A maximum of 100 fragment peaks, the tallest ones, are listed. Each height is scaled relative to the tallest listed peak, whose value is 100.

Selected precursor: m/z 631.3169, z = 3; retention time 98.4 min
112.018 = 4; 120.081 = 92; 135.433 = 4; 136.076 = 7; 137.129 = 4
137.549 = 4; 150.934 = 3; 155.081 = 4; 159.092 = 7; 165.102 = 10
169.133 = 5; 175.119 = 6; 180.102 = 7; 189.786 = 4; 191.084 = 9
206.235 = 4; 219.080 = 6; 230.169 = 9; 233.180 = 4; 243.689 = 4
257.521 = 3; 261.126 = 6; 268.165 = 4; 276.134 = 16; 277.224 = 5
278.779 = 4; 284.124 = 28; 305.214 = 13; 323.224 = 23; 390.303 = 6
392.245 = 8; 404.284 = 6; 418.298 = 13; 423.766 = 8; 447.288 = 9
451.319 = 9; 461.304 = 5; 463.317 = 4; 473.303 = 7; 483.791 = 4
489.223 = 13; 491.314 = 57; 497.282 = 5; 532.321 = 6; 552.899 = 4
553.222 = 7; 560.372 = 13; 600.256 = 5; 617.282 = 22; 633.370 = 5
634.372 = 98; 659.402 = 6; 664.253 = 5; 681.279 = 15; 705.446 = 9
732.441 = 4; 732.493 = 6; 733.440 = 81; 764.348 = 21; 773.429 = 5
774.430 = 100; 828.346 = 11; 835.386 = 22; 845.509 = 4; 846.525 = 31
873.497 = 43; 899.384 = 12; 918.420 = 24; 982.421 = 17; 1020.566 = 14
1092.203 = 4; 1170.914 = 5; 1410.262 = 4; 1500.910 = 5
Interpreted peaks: 175.119 -> y1 +R, 553.222 -> y4 +AM[Oxidation]C[Carbamidomethyl], 681.279 -> y5 +Q, 828.346 -> y6 +F, 899.384 -> y7 +A, 418.298 -> b1 +[TMTpro]-I, 634.372 -> b3 +TD, 733.440 -> b4 +V, 846.525 -> b5 +I, 489.223 -> y4-CH4SO, 617.282 -> y5-CH4SO, 664.253 -> y5-NH3, 764.348 -> y6-CH4SO, 835.386 -> y7-CH4SO, 982.421 -> y8-CH4SO, 390.303 -> a1, 705.446 -> a4, 120.081 -> imm. F, 305.214 -> tag ion
Best candidate: [TMTpro]-ITDVIM[Oxidation]AFQAM[Oxidation]C[Carbamidomethyl]R
How sure: 0.99
Elemental formula: C74[13C]7H135N19[15N]2O24S3 | Calculated mass: 1890.9327 Da | Precursor error: -2.0 ppm | Share of listed intensity explained: 47% | Bond coverage: 9 of 12 | Species: Homo sapiens | Observed mass: 1890.929 Da | Order not fixed by the main ion series: T2-D3, A10-C12

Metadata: Species sampled: Homo sapiens. enzyme=trypsin. Tandem mass spectra were obtained on Orbitrap Exploris 480 by means of HCD fragmentation.